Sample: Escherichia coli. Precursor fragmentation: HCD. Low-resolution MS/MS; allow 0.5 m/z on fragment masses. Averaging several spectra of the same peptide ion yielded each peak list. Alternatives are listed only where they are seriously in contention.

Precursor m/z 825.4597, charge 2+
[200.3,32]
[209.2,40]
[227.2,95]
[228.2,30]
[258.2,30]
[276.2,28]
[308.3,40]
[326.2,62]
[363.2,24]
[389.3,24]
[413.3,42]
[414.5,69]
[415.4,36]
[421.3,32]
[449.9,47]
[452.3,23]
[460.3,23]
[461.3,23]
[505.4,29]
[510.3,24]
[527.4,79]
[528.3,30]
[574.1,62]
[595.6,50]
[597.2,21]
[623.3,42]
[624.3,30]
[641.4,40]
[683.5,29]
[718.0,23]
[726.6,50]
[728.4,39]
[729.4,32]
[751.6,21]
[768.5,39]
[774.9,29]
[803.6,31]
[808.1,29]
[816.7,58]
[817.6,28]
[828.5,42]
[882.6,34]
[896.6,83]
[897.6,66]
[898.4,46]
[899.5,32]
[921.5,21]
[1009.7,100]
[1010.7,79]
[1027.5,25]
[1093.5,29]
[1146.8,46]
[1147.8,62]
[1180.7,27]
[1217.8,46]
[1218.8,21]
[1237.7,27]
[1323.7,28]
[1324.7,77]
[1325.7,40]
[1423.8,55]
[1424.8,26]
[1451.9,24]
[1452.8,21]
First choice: TPSFAHLQQIPAAIR (firm, 99%)
Modified residues: none
Molecular formula: C75H120N22O20
Calculated mass: 1648.9049 Da
Bonds covered: 7 of 14
Source protein: NADH-quinone oxidoreductase subunit C/D (nuoC, P33599)
Order not fixed by the main ion series: T1-P2, S3-F4, Q9-I10, P11-R15
Ions assigned:
[200.3,32] "none"
[209.2,40] "none"
[227.2,95] "none"
[228.2,30] "none"
[258.2,30] "a3"
[276.2,28] "none"
[308.3,40] "none"
[326.2,62] "none"
[363.2,24] "none"
[389.3,24] "none"
[413.3,42] "none"
[414.5,69] "none"
[415.4,36] "none"
[421.3,32] "none"
[449.9,47] "none"
[452.3,23] "none"
[460.3,23] "none"
[461.3,23] "none"
[505.4,29] "y9(2+)"
[510.3,24] "y5-17"
[527.4,79] "y5"
[528.3,30] "y5 13C"
[574.1,62] "y10(2+)"
[595.6,50] "none"
[597.2,21] "none"
[623.3,42] "b6-18"
[624.3,30] "none"
[641.4,40] "b6"
[683.5,29] "none"
[718.0,23] "none"
[726.6,50] "y13(2+)"
[728.4,39] "none"
[729.4,32] "none"
[751.6,21] "y7-17"
[768.5,39] "y7"
[774.9,29] "none"
[803.6,31] "none"
[808.1,29] "none"
[816.7,58] "precursor-18(2+)"
[817.6,28] "none"
[828.5,42] "none"
[882.6,34] "b8"
[896.6,83] "y8"
[897.6,66] "none"
[898.4,46] "none"
[899.5,32] "none"
[921.5,21] "none"
[1009.7,100] "y9"
[1010.7,79] "none"
[1027.5,25] "none"
[1093.5,29] "none"
[1146.8,46] "y10"
[1147.8,62] "none"
[1180.7,27] "none"
[1217.8,46] "y11"
[1218.8,21] "y11 13C"
[1237.7,27] "none"
[1323.7,28] "none"
[1324.7,77] "none"
[1325.7,40] "none"
[1423.8,55] "none"
[1424.8,26] "none"
[1451.9,24] "y13"
[1452.8,21] "y13 13C"